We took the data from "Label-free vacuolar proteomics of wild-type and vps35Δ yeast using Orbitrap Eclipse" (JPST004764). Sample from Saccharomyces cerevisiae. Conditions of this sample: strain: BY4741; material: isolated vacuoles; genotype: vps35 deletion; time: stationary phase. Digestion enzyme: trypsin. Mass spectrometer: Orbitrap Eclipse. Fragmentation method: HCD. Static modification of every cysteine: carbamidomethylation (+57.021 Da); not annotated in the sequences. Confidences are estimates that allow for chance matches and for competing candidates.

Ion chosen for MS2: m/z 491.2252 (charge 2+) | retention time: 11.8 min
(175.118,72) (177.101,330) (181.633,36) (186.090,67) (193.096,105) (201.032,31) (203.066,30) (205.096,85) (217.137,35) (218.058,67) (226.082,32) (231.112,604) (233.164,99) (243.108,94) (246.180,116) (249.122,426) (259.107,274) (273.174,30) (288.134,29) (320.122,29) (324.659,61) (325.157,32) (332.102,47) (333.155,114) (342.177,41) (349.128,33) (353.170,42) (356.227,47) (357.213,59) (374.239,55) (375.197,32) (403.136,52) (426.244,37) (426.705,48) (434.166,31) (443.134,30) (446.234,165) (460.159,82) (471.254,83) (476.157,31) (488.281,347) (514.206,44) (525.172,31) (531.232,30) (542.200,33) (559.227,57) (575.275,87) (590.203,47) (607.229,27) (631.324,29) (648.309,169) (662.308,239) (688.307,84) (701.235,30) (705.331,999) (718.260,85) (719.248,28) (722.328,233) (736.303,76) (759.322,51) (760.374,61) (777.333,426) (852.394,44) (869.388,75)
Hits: {"EFGCNQVK": "99%"}
Modified residues: only the fixed ones
Molecular formula: C41H64N12O14S
Calculated mass: 980.4386 Da
Intensity explained: 55%
Cleavages seen: 6 of 7
Protein's organism: Saccharomyces cerevisiae
Observed mass: 980.436 Da
Specificity: one end was not made by the enzyme
Residues whose order the peaks leave open: V7-K8
Ions assigned: y2 +VK 246.18, y3 +Q 374.24, y4 +N 488.28, y5 +C 648.31, y5++ 324.66, y6 +G 705.33, y6++ 353.17, y7 +F 852.39, y7++ 426.71, y3-H2O 356.23, y3-NH3 357.21, y4-NH3 471.25, y6-NH3 688.31, b2-H2O 259.11, b4-H2O 476.16, b5-H2O 590.20, b6-H2O 718.26, b6-NH3 719.25, a2 249.12, internal FG-CO 177.10, internal FG 205.10, internal GC 218.06, internal NQ 243.11, internal GCN 332.10, internal NQV 342.18, internal CNQ 403.14, internal GCNQ 460.16